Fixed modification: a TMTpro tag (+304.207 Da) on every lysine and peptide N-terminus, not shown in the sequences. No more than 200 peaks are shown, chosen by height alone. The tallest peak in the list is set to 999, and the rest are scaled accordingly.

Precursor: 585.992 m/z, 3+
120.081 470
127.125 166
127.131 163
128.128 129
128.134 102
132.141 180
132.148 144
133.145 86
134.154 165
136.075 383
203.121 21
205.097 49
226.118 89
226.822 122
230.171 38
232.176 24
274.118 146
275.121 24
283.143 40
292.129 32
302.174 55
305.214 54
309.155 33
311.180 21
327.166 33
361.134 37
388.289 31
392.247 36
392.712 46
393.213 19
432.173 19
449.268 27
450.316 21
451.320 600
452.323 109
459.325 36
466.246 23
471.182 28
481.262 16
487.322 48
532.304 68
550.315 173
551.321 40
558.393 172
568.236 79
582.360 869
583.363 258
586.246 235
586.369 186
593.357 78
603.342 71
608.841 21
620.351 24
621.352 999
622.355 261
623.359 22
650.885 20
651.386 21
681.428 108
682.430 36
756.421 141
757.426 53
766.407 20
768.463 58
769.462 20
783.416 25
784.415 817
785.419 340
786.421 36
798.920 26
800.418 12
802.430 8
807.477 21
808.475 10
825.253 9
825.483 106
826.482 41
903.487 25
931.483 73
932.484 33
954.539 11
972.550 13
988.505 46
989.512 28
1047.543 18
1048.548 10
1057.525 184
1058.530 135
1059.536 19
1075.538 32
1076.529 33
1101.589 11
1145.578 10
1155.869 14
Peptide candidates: {"SGTAYFGSVMK": 0.99}
Chemical formula: C67[13C]14H128N14[15N]4O22S
Monoisotopic mass: 1754.9522 Da
Share of listed intensity explained: 83%
Bonds covered: 10 of 10
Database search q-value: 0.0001
Source protein: N-acetyltransferase domain-containing protein (Bd2465, Q6MKD4)
Position in protein: 163-173
Organism: Bdellovibrio bacteriovorus
Measured neutral mass: 1754.954 Da
Assigned peaks:
120.081: imm(F)
127.125: reporter ion
127.131: reporter ion
128.128: reporter ion
128.134: reporter ion
132.141: reporter ion
132.148: reporter ion
133.145: reporter ion
134.154: reporter ion
136.075: imm(Y)
205.097: int FG
274.118: int FGS-H2O
275.121: int FGS-H2O isotope
292.129: int FGS
305.214: tag ion
392.247: b1
449.268: b2
451.320: y1
452.323: y1 isotope
532.304: b3-H2O
550.315: b3
551.321: b3 isotope
582.360: y2
583.363: y2 isotope
593.357: a4
603.342: b4-H2O
621.352: b4
622.355: b4 isotope
623.359: b4 2nd isotope
681.428: y3
682.430: y3 isotope
756.421: a5
757.426: a5 isotope
766.407: b5-H2O
768.463: y4
769.462: y4 isotope
784.415: b5
785.419: b5 isotope
786.421: b5 2nd isotope
807.477: y5-H2O
808.475: y5-H2O isotope
825.483: y5
826.482: y5 isotope
903.487: a6
931.483: b6
932.484: b6 isotope
954.539: y6-H2O
972.550: y6
988.505: b7
989.512: b7 isotope
1047.543: a8
1048.548: a8 isotope
1057.525: b8-H2O
1058.530: b8-H2O isotope
1059.536: b8-H2O 2nd isotope
1075.538: b8

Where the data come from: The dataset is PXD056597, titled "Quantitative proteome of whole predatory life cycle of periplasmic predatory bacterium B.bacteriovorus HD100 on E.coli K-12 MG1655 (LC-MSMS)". The specimen is from Bdellovibrio bacteriovorus HD100. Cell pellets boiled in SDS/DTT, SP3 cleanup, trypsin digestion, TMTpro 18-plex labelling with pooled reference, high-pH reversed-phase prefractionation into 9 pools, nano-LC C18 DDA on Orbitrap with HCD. The enzyme used for digestion was trypsin. Tandem mass spectra were obtained on Orbitrap Fusion Lumos.